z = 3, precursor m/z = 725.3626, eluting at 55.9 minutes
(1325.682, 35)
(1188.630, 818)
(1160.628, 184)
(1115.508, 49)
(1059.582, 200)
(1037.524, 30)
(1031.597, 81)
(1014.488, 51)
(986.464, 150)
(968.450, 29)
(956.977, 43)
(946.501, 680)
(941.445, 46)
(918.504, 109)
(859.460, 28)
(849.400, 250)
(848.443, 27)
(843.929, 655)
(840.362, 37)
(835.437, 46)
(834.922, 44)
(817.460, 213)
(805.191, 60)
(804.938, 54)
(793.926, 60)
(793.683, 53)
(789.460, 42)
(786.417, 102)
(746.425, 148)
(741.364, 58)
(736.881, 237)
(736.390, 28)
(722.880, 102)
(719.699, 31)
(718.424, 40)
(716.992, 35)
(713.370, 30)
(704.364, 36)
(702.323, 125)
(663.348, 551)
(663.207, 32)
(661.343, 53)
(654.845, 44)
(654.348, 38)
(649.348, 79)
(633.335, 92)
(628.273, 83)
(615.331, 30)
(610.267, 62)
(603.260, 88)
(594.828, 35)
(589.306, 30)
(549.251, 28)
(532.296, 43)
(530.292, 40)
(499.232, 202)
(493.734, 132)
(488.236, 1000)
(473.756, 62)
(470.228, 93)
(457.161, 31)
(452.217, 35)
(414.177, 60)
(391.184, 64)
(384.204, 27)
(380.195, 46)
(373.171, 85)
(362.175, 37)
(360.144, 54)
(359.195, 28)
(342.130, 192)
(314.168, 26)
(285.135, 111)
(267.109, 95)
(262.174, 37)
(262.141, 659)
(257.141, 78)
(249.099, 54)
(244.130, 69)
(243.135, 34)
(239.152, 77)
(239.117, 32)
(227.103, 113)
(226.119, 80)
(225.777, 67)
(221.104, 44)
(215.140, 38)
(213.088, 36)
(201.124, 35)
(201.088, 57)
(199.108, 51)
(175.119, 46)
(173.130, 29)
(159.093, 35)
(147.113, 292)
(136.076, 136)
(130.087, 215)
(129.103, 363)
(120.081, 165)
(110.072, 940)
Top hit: VREFTLAEIEHFVDPEDK
Est. probability: 99%
Other candidates: none found
PTMs: none | Calculated monoisotopic mass: 2173.0691 Da | Precursor mass error: -1.5 ppm | Order taken from the database: V1-F4
Annotated peaks: y1 (147.113) | y2 (262.141) | y3 (391.184) | y4 (488.236) | y5 (603.260) | y7 (849.400) | y8 (986.464) | y8 2+ (493.734) | y9 (1115.508) | b4 (532.296) | b5 (633.335) | b6 (746.425) | b7 (817.460) | b8 (946.501) | b8 2+ (473.756) | b9 (1059.582) | b9 2+ (530.292) | b10 (1188.630) | b11 (1325.682) | b11 2+ (663.348) | b12 2+ (736.881) | b13 2+ (786.417) | b14 2+ (843.929) | b16 2+ (956.977) | b17 2+ (1014.488) | y1-H2O (129.103) | y1-NH3 (130.087) | y2-H2O (244.130) | y3-H2O (373.171) | y4-H2O (470.228) | y8-H2O (968.450) | y9-H2O 2+ (549.251) | b2-NH3 (239.152) | b5-H2O (615.331) | b11-H2O 2+ (654.348) | b14-H2O 2+ (834.922) | a6 (718.424) | a7 (789.460) | a8 (918.504) | a9 (1031.597) | a10 (1160.628) | int. PE-CO (199.108) | int. AE (201.088) | int. DP (213.088) | int. TL (215.140) | int. PE (227.103) | int. EI (243.135) | int. EH-H2O (249.099) | int. HF-CO (257.141) | int. EH (267.109) | int. HF (285.135) | int. DPE (342.130) | int. FVD (362.175) | int. IEH (380.195) | int. HFV (384.204) | int. EHF (414.177) | int. DPED (457.161) | int. HFVD (499.232) | Imm-H (110.072) | Imm-F (120.081) | b11-H2O 2+ isotope (654.845)

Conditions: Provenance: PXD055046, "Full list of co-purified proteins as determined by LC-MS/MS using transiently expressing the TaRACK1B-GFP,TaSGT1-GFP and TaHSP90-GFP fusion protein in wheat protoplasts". Material from Triticum aestivum was analysed. Recorded for this sample: material: protoplasts; genotype: transient expression of TaSGT1-GFP; treatment: bait TaSGT1-GFP; time: 16 h after transfection; extract: immunoprecipitation eluate. Digestion protease: trypsin. Fragmentation mode: HCD.